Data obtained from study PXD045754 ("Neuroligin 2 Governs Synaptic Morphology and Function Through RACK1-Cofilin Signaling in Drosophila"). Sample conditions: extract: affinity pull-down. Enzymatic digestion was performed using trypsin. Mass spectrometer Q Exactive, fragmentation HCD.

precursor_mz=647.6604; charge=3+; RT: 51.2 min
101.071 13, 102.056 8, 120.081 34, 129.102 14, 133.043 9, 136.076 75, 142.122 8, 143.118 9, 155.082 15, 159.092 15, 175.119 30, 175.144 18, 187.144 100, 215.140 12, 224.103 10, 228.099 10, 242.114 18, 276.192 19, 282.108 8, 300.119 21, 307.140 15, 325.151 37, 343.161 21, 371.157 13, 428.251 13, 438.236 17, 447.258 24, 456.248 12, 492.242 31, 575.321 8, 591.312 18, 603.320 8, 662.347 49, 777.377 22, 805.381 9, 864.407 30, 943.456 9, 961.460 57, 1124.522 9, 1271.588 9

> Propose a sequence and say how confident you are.
TIPGSTIFYPSDAVSTER
Posterior probability: 99%

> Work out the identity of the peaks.
imm E = 102.056 | imm F = 120.081 | imm Y = 136.076 | int(PG) = 155.082 | y1 = 175.119 | a2 = 187.144 | b2 = 215.140 | int(PGS-H2O) = 224.103 | int(PGS) = 242.114 | int(PSD-H2O) = 282.108 | int(PSD) = 300.119 | int(PGST) = 343.161 | int(PSDA) = 371.157 | a5 = 428.251 | b5-H2O = 438.236 | b5 = 456.248 | y4 = 492.242 | y5 = 591.312 | y6 = 662.347 | y7 = 777.377 | y8 = 864.407 | y9-H2O = 943.456 | y9 = 961.460 | y10 = 1124.522 | y11 = 1271.588

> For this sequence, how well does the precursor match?
Calculated m/z 647.6582 implies an error of +3.4 ppm.

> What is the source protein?
transketolase (Tkt, Q9VHN7), residues 443 to 460.

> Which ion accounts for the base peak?
You are looking at a2 at m/z 187.144, which corresponds to the first 2 residues (TI), charge 1+, minus CO.